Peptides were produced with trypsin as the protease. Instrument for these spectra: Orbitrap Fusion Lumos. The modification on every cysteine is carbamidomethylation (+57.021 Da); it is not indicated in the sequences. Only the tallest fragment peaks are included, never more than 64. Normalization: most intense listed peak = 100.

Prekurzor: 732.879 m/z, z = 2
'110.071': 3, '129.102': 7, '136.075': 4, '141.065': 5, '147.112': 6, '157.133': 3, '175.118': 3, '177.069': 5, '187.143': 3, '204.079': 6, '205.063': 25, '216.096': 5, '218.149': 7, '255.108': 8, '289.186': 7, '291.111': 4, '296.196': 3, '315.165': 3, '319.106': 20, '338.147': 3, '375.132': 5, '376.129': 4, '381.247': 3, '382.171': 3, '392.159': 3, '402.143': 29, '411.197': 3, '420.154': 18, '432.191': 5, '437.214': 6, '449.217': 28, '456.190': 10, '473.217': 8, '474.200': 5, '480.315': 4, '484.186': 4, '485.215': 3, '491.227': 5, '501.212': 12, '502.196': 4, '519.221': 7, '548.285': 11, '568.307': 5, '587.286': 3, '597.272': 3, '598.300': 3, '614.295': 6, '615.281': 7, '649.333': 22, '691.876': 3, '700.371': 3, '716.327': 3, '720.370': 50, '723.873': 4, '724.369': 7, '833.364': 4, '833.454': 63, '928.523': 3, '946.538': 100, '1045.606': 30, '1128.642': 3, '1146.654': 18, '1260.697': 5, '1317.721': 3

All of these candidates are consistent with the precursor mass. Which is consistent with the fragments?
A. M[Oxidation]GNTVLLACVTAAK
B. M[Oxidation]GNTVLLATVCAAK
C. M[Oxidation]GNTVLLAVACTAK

B, which is M[Oxidation]GNTVLLATVCAAK.

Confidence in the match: almost certain
Peak identities: y1-H2O at 129.102, b2-CH4SO at 141.065, y1 at 147.112, a2 at 177.069, b2 at 205.063, int NT at 216.096, y2 at 218.149, b3-CH4SO at 255.108, y3 at 289.186, a3 at 291.111, int NTV at 315.165, b3 at 319.106, a4 at 392.159, b4-H2O at 402.143, b4 at 420.154, y4-NH3 at 432.191, y4 at 449.217, a5 at 491.227, b5-H2O at 501.212, b5-NH3 at 502.196, b5 at 519.221, y5 at 548.285, b6-CH4SO at 568.307, b6-H2O at 614.295, b6-NH3 at 615.281, y6 at 649.333, y7 at 720.370, p-H2O 2+ at 723.873, p-NH3 2+ at 724.369, y8 at 833.454, y9-H2O at 928.523, y9 at 946.538, y10 at 1045.606, y11-H2O at 1128.642, y11 at 1146.654, y12 at 1260.697, y13 at 1317.721